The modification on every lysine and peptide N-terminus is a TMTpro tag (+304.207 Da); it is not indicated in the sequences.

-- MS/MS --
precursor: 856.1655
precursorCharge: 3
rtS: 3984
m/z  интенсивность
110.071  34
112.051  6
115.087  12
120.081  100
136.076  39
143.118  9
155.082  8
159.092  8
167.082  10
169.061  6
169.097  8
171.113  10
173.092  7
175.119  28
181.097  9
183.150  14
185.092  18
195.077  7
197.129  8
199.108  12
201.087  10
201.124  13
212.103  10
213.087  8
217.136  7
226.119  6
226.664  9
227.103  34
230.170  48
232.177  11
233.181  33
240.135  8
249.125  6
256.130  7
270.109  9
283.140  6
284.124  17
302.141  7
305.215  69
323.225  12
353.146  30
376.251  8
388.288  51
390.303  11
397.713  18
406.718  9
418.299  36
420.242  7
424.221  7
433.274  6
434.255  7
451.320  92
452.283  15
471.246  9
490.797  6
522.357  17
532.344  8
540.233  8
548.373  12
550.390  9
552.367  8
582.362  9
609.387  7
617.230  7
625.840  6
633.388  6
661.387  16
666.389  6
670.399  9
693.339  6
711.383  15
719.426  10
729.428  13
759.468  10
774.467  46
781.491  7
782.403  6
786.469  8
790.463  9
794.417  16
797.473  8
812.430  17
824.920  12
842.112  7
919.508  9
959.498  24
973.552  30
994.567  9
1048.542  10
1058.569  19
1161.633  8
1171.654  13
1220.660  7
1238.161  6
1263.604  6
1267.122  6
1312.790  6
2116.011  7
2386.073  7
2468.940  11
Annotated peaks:
451.320: y1+ +K
582.362: y2+ +M
729.428: y3+ +F
973.552: y5+ +PF
418.299: b1+ +L
719.426: b4+ +TAE
790.463: b5+ +A
919.508: b6+ +E
1048.542: b7+ +E
1161.633: b8+ +L
797.473: b9++ +K
390.303: a1+
120.081: imm. F
305.215: cleaved tag
Putative IDs:
#1 LTAEAEELKPFFMK, probability 99%
Precursor error: +1.9 ppm; Cleavages seen: 10 of 13; Source protein: Sterol O-acyltransferase 1 (SOAT1, P35610); Location: 54-67; Order not fixed by the main ion series: T2-E4, P10-F11

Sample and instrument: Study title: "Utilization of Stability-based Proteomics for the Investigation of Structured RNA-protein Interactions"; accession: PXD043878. Species of origin: Homo sapiens. Sample details: strain: LNCaP; material: nuclear lysate. The sample was digested using trypsin. For these measurements the instrument was Orbitrap Exploris 480 and fragmentation was done by HCD.